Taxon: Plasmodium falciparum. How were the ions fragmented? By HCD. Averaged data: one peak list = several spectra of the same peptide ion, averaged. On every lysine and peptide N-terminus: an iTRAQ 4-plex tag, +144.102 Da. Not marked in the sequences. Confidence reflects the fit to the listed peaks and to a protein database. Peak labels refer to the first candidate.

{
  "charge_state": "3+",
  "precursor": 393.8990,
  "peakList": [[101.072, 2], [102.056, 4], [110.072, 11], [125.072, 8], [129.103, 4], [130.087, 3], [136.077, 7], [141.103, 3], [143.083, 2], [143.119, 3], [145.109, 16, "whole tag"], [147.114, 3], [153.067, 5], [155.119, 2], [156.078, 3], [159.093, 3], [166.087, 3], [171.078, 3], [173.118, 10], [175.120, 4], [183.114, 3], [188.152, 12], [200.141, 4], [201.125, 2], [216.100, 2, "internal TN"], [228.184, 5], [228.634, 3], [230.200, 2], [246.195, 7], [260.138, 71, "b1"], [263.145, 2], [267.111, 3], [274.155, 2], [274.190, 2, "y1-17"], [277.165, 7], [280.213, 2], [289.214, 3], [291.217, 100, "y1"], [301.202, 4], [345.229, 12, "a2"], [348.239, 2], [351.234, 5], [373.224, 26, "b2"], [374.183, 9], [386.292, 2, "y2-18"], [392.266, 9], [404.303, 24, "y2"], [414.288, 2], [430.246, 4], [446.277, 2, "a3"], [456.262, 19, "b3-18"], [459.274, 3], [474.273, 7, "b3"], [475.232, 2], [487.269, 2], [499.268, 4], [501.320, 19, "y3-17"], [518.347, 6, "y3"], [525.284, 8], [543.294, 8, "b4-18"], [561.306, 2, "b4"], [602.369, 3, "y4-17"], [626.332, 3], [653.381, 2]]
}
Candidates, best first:
#1 DITSTNLK: near certain, 99%
Modified residues: only the fixed ones; Chemical formula: C45[13C]6H90N12[15N]2O17; Calculated monoisotopic mass: 1178.6750 Da; Explained intensity: 62%; Order taken from the database: none